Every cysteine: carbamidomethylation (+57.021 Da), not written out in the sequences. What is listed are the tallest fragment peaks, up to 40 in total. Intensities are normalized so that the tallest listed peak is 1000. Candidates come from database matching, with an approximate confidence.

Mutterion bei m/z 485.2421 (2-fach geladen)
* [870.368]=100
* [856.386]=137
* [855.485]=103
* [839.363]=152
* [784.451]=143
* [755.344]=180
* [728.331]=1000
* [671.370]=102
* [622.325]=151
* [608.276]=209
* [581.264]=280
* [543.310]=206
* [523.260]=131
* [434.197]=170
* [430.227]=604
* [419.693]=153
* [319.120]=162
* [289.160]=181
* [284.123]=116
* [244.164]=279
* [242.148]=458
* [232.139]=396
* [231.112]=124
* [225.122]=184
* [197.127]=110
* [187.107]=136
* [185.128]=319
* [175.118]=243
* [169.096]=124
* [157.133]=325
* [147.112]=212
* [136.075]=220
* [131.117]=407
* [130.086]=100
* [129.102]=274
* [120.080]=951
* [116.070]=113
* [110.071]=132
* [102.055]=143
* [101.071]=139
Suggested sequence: IQFFSDGR
Estimated confidence: 99%
Modified residues: none
Theoretical neutral mass: 968.4716 Da
Precursor mass error: -2.0 ppm
Peptide ends: one end was not made by the enzyme
Residues whose order the peaks leave open: S5-D6
Interpreted peaks: Imm-Q at 101.071, Imm-F at 120.080, y_1 at 175.118, b_2-NH3 at 225.122, y_2 at 232.139, b_2 at 242.148, y_7-H2O^2+ at 419.693, y_4 at 434.197, y_5 at 581.264, y_6 at 728.331, y_7-NH3 at 839.363, y_7 at 856.386

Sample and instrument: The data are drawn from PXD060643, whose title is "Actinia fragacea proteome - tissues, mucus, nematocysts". Sample species: Actinia fragacea. Recorded for this sample: extract: SDT buffer protein extract, trypsin digest. Peptides were generated by digestion with trypsin. The measurements used Q Exactive HF as the mass spectrometer and HCD for fragmentation.